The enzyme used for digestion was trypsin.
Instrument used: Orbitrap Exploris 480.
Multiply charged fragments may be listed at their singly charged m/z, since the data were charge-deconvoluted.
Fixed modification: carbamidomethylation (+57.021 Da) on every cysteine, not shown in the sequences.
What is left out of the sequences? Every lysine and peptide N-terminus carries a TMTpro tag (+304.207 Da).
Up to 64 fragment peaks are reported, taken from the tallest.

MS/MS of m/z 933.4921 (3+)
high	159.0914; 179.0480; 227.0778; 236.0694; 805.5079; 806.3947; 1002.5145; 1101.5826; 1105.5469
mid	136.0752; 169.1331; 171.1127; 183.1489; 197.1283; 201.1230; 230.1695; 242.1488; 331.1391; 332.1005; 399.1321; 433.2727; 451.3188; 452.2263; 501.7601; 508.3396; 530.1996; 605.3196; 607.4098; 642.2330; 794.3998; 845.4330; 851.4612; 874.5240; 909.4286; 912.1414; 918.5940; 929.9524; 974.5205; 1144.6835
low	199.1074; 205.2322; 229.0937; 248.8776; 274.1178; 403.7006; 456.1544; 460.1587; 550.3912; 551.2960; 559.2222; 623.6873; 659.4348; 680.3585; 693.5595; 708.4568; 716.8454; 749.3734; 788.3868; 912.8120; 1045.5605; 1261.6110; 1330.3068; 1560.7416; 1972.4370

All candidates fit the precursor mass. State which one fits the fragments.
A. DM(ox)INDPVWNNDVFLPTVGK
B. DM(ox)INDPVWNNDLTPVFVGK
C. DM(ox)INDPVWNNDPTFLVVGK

Selected: A, DM(ox)INDPVWNNDVFLPTVGK. b and y ions matched to peaks: 10 for A, 7 for B and 7 for C.

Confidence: near certain
Labelled peaks: 451.3188 y_1; 508.3396 y_2; 607.4098 y_3; 708.4568 y_4; 805.5079 y_5; 918.5940 y_6; 680.3585 b_3; 794.3998 b_4; 909.4286 b_5; 1105.5469 b_7; 845.4330 b_5-CH4SO; 530.1996 int WNND; 159.0914 W immonium